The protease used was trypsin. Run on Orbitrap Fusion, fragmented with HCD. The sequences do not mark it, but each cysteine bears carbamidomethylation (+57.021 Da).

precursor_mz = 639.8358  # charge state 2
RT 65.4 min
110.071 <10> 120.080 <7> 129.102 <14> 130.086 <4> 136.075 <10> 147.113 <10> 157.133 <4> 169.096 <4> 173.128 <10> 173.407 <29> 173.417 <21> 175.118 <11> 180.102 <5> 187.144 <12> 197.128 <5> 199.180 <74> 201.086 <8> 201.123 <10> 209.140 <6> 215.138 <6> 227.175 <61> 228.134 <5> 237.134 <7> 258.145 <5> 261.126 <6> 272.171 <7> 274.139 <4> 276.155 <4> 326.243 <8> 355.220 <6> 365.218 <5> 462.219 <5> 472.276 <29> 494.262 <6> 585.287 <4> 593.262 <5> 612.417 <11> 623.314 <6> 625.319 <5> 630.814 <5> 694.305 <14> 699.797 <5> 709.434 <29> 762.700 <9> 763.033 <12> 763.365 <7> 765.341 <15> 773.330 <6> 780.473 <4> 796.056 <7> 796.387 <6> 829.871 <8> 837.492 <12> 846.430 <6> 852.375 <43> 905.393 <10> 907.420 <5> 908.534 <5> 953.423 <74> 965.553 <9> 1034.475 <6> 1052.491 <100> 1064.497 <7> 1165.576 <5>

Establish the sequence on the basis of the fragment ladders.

The 2+ precursor at m/z 639.8358 corresponds to a neutral mass of 1277.657 Da.

y ladder as read from the C-terminus, with water plus a proton (19.018) as the base:
y1 147.113: +128.095 = K
y2 276.155: +129.042 = E
y 462.219: +186.064 = tentatively W, or A + D, or E + G, order unknown
y 593.262: +131.043 = M
y 694.305: +101.043 = T
y 765.341: +71.036 = A
y 852.375: +87.034 = S
y 953.423: +101.048 = T
y 1052.491: +99.068 = V
y 1165.576: +113.085 = L/I
Beyond the last y ion, up to the whole peptide (MH+): 113.09 = L/I

b series, read from the N-terminus, beginning at a proton (1.007):
b2 227.175: +226.168 = perhaps L/I + L/I
b3 326.243: +99.068 = V

Result: LLVTSATM[gap 186.064]EK, incomplete where a mass is shown. Each L may be isoleucine.

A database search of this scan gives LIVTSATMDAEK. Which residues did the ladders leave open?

DA accounts for the 186.064 gap (calc. 186.064).
The peptide's calculated mass is 1277.654 Da.

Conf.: 99%
Identified fragments: 129.10 (y1-H2O), 130.09 (y1-NH3), 147.11 (y1), 173.13 (VT-CO internal), 199.18 (a2), 201.12 (VT internal), 227.18 (b2), 258.15 (y2-H2O), 276.16 (y2), 326.24 (b3), 462.22 (y4), 593.26 (y5), 694.31 (y6), 765.34 (y7), 852.38 (y8), 953.42 (y9), 1034.48 (y10-H2O), 1052.49 (y10), 1165.58 (y11)
Probably co-isolated: AELGAGAPPAVVAR/2 at m/z 639.86, with 175.12 (y1), 201.09 (b2), 709.43 (y7), 780.47 (y8), 837.49 (y9), 908.53 (y10), 965.55 (y11)